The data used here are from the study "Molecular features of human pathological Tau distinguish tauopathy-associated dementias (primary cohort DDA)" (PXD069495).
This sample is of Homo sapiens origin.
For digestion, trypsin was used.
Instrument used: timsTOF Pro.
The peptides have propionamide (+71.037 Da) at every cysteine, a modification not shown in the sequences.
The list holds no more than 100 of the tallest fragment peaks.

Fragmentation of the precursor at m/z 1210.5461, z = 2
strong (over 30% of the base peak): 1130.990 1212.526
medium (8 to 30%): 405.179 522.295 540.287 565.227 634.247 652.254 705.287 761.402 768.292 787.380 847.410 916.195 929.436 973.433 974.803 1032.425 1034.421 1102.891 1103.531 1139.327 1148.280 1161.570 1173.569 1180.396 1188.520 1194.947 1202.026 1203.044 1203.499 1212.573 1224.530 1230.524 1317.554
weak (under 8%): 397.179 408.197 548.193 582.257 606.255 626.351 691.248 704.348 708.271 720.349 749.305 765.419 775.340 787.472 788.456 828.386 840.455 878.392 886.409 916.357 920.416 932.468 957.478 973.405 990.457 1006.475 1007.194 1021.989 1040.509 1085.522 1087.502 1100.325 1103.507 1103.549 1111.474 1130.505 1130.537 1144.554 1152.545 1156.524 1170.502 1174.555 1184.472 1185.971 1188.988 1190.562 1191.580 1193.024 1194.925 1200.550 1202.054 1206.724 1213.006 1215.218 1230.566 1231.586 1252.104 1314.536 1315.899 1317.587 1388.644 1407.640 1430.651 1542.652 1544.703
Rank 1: QSYGESPQLLSPTPTEGDQDDR
Assignment confidence: 90%
PTMs: none
Calculated mass: 2419.0775 Da
Precursor mass error: +0.0 ppm
Bonds covered: 9 of 21
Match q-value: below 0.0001
Precursor neutral mass: 2419.078 Da
Order not shown by the fragments: Q1-E5, Q8-L9, P12-T13, P14-E16, G17-Q19, D20-R22
Peaks accounted for: 405.179 = y3, 705.287 = y6, 1032.425 = y9, 1230.524 = y11, 1317.554 = y12, 1430.651 = y13, 565.227 = b5, 652.254 = b6, 749.305 = b7, 990.457 = b9, 1103.531 = b10, 1190.562 = b11, 1388.644 = b13, 1212.526 = y11-H2O, 548.193 = b5-NH3, 634.247 = b6-H2O, 973.433 = b9-NH3, 1085.522 = b10-H2O, 1202.026 = precursor-NH3 2+